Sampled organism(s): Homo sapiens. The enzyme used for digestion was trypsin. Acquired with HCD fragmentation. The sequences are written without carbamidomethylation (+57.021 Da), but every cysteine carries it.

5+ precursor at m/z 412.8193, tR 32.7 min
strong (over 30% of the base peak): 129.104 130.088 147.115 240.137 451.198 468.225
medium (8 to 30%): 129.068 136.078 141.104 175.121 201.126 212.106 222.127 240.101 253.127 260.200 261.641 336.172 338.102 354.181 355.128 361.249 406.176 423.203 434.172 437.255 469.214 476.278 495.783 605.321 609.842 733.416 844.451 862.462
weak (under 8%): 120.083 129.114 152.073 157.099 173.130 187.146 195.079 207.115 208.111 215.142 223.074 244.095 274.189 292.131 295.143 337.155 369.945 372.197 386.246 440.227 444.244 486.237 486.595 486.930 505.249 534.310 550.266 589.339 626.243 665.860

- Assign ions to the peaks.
  147.115 [y1 +K], 260.200 [y2 +I], 361.249 [y3 +T], 476.278 [y4 +D], 605.321 [y5 +E], 733.416 [y6 +K], 862.462 [y7 +E], 495.783 [y8^2 +K], 609.842 [y10^2 +DL], 372.197 [b3 +EKN], 486.237 [b4 +N], 129.104 [y1-H2O], 130.088 [y1-NH3], 844.451 [y7-H2O], 240.137 [b2-H2O], 354.181 [b3-H2O], 468.225 [b4-H2O], 469.214 [b4-NH3], 386.246 [int KEK]

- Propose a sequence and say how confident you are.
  {"EKNNVEQDLKEKEDTIK": "confident, 99%"}

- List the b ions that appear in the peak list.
  b3 and b4.

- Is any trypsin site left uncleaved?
  No cut occurred after K2, K10 and K12, so the count is 3.